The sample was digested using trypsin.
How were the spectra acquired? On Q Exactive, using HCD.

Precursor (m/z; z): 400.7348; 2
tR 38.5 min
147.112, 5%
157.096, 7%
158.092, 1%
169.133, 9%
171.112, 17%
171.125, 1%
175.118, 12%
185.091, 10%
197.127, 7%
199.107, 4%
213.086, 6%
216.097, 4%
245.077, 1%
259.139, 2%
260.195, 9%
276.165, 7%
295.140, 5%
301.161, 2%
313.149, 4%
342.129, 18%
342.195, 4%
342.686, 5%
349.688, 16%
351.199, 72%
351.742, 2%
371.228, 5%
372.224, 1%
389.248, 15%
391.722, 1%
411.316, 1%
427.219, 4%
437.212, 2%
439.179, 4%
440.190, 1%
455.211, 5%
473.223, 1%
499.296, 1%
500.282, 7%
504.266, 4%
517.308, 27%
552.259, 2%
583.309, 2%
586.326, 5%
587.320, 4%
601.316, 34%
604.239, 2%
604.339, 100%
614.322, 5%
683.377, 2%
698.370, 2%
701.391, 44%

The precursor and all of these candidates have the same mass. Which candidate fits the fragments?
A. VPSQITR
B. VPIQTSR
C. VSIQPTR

A, that is, VPSQITR. Matched b and y ions per candidate: 8 for A, 5 for B and 4 for C.

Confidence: 99%
Fragment annotation: int PS-CO (157.10), y1-NH3 (158.09), a2 (169.13), y1 (175.12), int PS (185.09), b2 (197.13), int SQ (216.10), y2-NH3 (259.14), y2 (276.17), int PSQ-H2O (295.14), int PSQ (313.15), y6-H2O 2+ (342.20), y6-NH3 2+ (342.69), y6 2+ (351.20), y3-NH3 (372.22), y3 (389.25), y4-H2O (499.30), y4-NH3 (500.28), y4 (517.31), y5-H2O (586.33), y5 (604.34), y6-H2O (683.38), y6 (701.39)